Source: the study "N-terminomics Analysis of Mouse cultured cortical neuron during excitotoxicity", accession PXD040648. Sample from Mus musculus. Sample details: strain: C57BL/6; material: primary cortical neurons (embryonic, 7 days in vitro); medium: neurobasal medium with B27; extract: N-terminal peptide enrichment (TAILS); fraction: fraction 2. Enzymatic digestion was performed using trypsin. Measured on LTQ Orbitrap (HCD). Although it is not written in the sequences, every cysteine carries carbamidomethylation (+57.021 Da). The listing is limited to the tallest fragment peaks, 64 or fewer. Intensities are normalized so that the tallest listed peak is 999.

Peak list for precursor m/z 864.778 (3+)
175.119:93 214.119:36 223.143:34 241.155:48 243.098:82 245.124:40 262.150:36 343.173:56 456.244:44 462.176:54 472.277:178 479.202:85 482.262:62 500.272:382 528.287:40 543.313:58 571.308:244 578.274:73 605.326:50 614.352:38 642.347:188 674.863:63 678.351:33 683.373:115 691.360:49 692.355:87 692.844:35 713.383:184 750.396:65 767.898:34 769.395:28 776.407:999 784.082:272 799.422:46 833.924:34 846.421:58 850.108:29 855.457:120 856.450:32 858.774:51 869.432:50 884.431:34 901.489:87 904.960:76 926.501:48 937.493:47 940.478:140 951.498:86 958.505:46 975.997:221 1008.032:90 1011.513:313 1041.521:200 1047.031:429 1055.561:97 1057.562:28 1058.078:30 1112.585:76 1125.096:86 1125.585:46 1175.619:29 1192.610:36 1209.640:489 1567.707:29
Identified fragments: none made
Sequence: none found
Neutral mass: 2591.312 Da